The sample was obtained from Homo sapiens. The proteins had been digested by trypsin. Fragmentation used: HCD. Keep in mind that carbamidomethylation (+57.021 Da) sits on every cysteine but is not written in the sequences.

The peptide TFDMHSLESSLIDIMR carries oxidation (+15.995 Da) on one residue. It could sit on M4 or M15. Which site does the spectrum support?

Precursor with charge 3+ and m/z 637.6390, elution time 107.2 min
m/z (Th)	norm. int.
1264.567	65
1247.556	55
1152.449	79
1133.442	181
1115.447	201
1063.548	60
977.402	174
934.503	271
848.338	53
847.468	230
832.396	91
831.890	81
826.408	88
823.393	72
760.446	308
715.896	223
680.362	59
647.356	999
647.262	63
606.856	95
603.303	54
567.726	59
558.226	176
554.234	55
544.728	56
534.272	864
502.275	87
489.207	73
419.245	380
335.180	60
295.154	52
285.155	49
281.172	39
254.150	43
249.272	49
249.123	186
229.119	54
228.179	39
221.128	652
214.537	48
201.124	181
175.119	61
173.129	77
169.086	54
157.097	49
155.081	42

Take y3 at 419.245, y4 at 534.272 and y5 at 647.356: this evidence fits M4 and not M15. It sits on M4: TFDM(+15.99)HSLESSLIDIMR.

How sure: 0.99
Assignments: 173.129 = int SL-CO | 175.119 = y1 | 201.124 = int SL | 221.128 = a2 | 229.119 = int ID | 249.123 = b2 | 419.245 = y3 | 489.207 = b8^2 | 534.272 = y4 | 647.356 = y5 | 760.446 = y6 | 823.393 = y14-NH3^2 | 831.890 = y14^2 | 832.396 = y14^2 iso1 | 847.468 = y7 | 934.503 = y8 | 977.402 = b8 | 1063.548 = y9 | 1133.442 = b10-H2O | 1264.567 = b11